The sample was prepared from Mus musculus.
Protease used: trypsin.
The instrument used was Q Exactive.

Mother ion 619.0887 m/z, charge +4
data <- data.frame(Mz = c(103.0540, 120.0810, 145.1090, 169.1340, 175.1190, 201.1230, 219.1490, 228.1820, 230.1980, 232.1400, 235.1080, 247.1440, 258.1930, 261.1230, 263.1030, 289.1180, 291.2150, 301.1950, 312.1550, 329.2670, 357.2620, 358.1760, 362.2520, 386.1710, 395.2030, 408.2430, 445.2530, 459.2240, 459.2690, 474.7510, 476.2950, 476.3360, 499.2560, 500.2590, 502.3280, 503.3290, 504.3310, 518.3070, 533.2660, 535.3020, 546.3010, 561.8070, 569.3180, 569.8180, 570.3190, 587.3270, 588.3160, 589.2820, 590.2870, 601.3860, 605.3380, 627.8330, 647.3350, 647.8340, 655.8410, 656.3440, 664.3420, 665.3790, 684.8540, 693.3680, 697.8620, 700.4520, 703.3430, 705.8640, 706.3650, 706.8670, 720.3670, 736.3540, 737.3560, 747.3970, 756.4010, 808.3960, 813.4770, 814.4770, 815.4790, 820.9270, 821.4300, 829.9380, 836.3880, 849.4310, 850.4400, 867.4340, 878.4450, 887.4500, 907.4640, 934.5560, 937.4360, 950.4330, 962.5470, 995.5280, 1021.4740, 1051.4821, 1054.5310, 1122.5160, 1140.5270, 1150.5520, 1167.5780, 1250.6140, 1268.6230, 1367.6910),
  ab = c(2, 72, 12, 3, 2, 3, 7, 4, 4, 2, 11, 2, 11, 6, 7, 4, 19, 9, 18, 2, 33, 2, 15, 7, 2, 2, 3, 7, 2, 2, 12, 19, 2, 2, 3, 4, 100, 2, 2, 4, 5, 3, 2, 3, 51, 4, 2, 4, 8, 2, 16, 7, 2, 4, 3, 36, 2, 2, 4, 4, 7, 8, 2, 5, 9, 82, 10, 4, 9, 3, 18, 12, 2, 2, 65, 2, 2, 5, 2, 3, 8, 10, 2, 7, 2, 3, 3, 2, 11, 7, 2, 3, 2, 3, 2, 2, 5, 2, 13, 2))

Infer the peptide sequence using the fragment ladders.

From precursor m/z 619.0887 and charge 4+, the neutral mass comes to 2472.326 Da.

y ladder from the C-terminus, baseline water + proton = 19.018:
y1 291.2150: +272.1972 = K(+144.10)
y2 362.2520: +71.0370 = A
y3 476.2950: +114.0430 = N
y4 605.3380: +129.0430 = E
y5 720.3670: +115.0290 = D
y6 867.4340: +147.0670 = F
Difference between MH+ and the last y ion: 1605.90 = a gap, not read here

b series, N-terminal residue first, counted from a proton (1.007):
b1 258.1930: +257.1857 = L/I with the terminal +144.10
b2 357.2620: +99.0690 = V
b3 504.3310: +147.0690 = F
b4 601.3860: +97.0550 = P
b5 700.4520: +99.0660 = V
b6 815.4790: +115.0270 = D
b7 962.5470: +147.0680 = F

Between the cleavages of b 962.5470 and y 867.4340, by the precursor mass: 644.36 = a gap, not read here

Sequence with mass gaps: (itraq4)-LVFPVDF(644.36 Da)FDENAK(itraq4). Mass does not tell L from I, so L stands for either.

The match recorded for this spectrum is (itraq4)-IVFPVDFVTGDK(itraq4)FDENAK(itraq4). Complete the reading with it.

The gap of 644.36 is VTGDK(itraq4), calculated 644.362.
Peptide mass: 2472.327 Da (calculated).

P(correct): 0.99
Peak labels: 120.0810 imm. F, 145.1090 intact tag, 201.1230 internal VT, 219.1490 internal VF-CO, 230.1980 a1+, 235.1080 internal DF-CO, 247.1440 internal VF, 258.1930 b1+, 263.1030 internal DF, 291.2150 y1+, 312.1550 internal PVD, 329.2670 a2+, 357.2620 b2+, 362.2520 y2+, 445.2530 internal GDK(itraq4), 459.2240 internal FPVD, 459.2690 y3-NH3+, 476.2950 y3+, 476.3360 a3+, 504.3310 b3+, 535.3020 internal DK(itraq4)F, 546.3010 internal TGDK(itraq4), 561.8070 y7-NH3++, 570.3190 y7++, 587.3270 y4-H2O+, 588.3160 y4-NH3+, 601.3860 b4+, 605.3380 y4+, 627.8330 y8++, 647.3350 y9-H2O++, 647.8340 y9-NH3++, 656.3440 y9++, 664.3420 internal K(itraq4)FDE, 697.8620 y10-H2O++, 700.4520 b5+, 703.3430 y5-NH3+, 706.3650 y16+++, 706.8670 y10++, 720.3670 y5+, 747.3970 y11-H2O++, 756.4010 y11++, 815.4790 b6+, 820.9270 y12-H2O++, 821.4300 y12-NH3++, 829.9380 y12++, 849.4310 y6-H2O+, 867.4340 y6+, 878.4450 y13-H2O++, 887.4500 y13++, 934.5560 a7+, 962.5470 b7+